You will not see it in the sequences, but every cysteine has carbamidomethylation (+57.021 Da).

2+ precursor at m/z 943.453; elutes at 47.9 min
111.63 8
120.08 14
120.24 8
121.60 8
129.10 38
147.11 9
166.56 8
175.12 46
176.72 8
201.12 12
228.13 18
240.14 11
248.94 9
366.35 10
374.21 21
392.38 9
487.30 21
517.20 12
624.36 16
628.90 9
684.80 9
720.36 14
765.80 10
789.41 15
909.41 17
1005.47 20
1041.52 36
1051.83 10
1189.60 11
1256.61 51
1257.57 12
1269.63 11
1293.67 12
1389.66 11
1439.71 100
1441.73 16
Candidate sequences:
#1 INCELSQGCSLHLAQR, almost certain, 99%
Chemical formula: C76H128N26O26S2
Intensity explained: 34%
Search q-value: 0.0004
From protein: Sortilin-related receptor (SORL1, Q92673)
Protein positions: 465-480
Species: Homo sapiens
Order not shown by the fragments: I1-N2, C3-E4, S6-Q7, G8-L11, A14-Q15
Ion assignments:
111.63 8 ?
120.08 14 ?
120.24 8 ?
121.60 8 ?
129.10 38 ?
147.11 9 ?
166.56 8 ?
175.12 46 y1+
176.72 8 ?
201.12 12 ?
228.13 18 b2+
240.14 11 ?
248.94 9 ?
366.35 10 ?
374.21 21 y3+
392.38 9 ?
487.30 21 y4+
517.20 12 b4+
624.36 16 y5+
628.90 9 ?
684.80 9 ?
720.36 14 ?
765.80 10 ?
789.41 15 ?
909.41 17 ?
1005.47 20 ?
1041.52 36 y9+
1051.83 10 ?
1189.60 11 ?
1256.61 51 y11+
1257.57 12 ?
1269.63 11 ?
1293.67 12 ?
1389.66 11 ?
1439.71 100 ?
1441.73 16 ?

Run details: Species sampled: Homo sapiens. Cleavage enzyme: trypsin. MS instrument: Q Exactive Plus | fragmentation: HCD.